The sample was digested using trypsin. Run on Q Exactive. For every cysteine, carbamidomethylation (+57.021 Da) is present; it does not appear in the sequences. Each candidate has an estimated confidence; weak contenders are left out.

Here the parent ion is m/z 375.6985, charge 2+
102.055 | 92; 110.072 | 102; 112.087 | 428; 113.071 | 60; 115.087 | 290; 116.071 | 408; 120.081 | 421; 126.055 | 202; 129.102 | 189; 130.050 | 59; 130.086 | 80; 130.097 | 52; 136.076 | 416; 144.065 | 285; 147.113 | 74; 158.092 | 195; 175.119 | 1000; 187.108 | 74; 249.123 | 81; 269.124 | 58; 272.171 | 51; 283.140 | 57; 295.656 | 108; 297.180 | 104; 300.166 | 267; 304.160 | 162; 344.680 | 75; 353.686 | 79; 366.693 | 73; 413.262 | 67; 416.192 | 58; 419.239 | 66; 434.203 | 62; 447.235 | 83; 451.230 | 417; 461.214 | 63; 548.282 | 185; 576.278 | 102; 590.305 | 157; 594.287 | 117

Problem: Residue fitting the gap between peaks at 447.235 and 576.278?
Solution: Measured gap 129.043 versus residue mass 129.043: a match to glutamate (E).

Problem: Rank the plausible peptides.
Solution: KGGGFER (0.90)

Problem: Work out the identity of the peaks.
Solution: 175.119 = y1, 112.087 = Imm-R-NH3, 120.081 = Imm-F, 451.230 = y3, 300.166 = b4, 158.092 = y1-NH3, 548.282 = a6, 304.160 = y2, 576.278 = b6, 102.055 = Imm-E, 447.235 = b5, 366.693 = precursor-H2O^2, 419.239 = a5, 434.203 = y3-NH3, 283.140 = y5^2, 272.171 = a4

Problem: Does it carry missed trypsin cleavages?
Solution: 1 missed, following K1.